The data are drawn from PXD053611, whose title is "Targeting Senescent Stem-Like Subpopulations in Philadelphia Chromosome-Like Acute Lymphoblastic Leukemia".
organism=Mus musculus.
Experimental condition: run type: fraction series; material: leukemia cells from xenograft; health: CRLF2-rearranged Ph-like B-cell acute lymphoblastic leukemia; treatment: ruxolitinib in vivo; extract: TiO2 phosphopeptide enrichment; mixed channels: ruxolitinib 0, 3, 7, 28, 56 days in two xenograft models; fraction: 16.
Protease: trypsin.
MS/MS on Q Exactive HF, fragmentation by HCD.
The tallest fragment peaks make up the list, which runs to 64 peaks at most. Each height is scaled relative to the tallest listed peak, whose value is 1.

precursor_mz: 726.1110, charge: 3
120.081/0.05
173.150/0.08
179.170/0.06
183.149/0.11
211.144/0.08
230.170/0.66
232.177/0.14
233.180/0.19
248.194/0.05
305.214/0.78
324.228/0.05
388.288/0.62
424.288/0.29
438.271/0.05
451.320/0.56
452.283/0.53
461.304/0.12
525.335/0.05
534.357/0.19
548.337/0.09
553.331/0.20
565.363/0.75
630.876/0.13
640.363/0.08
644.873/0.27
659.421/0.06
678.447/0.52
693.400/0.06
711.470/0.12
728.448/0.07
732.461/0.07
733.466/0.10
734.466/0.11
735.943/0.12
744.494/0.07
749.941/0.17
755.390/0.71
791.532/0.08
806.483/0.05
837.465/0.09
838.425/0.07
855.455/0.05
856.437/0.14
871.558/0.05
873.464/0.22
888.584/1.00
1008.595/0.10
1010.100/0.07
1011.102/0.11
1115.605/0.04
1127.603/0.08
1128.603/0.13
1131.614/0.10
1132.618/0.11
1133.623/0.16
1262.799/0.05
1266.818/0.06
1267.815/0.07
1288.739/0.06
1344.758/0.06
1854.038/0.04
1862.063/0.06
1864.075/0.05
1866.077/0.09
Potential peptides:
- (+304.21)-FTSDTK(+304.21)PIINK(+304.21) | 99%
Molecular formula: C81[13C]21H169N17[15N]6O27; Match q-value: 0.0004; Protein's organism: Mus musculus; Residues the ladder does not order: none
Ions assigned:
120.081 → Imm-F
183.149 → internal-PI-CO
211.144 → internal-PI
305.214 → tag ion
324.228 → internal-PII
424.288 → a1
438.271 → internal-PIIN
451.320 → y1
452.283 → b1
525.335 → a2
534.357 → internal-TK(+304.21)
548.337 → y2-NH3
553.331 → b2
565.363 → y2
640.363 → b3
644.873 → b6²⁺
678.447 → y3
693.400 → b7²⁺
711.470 → y7²⁺
744.494 → internal-TK(+304.21)PI
749.941 → b8²⁺
755.390 → b4
791.532 → y4
806.483 → b9²⁺
838.425 → b5-H2O
856.437 → b5
871.558 → y5-NH3
888.584 → y5
1288.739 → b6